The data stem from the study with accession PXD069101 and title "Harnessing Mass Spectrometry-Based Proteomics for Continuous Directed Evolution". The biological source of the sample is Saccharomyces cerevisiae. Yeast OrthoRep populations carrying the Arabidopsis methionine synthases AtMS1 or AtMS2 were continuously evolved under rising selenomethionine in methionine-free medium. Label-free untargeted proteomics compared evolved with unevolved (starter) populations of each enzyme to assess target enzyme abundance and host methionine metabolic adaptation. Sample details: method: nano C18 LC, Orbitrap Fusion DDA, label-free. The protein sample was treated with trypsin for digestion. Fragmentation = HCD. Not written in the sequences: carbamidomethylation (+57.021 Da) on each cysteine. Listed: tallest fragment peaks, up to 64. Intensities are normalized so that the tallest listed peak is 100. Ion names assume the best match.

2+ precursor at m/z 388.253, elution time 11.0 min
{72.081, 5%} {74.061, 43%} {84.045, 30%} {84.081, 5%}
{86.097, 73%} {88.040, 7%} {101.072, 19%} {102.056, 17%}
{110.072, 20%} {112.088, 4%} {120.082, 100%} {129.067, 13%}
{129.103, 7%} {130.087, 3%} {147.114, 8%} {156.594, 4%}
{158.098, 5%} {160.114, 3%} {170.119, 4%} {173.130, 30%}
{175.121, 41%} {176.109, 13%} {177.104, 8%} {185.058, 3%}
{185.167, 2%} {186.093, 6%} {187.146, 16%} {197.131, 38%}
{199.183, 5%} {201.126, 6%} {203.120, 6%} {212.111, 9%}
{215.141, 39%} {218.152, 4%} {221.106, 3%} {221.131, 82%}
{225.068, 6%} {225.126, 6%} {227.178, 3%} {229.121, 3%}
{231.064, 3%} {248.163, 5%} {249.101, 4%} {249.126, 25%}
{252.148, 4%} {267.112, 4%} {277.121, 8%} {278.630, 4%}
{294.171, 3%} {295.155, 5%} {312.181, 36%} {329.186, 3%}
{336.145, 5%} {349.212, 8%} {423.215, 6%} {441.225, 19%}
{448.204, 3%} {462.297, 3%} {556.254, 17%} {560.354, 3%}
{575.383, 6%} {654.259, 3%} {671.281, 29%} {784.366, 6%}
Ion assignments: 147.114 y1; 248.163 y2; 349.212 y3; 462.297 y4; 575.383 y5; 201.126 b2; 129.103 y1-H2O; 130.087 y1-NH3; 173.130 a2; 74.061 immonium T; 84.081 immonium K-NH3; 86.097 immonium L/I
Peptide: SIIITTK 0.50; alternatively SILITTK 0.50
The I/L forms fit the peaks equally well.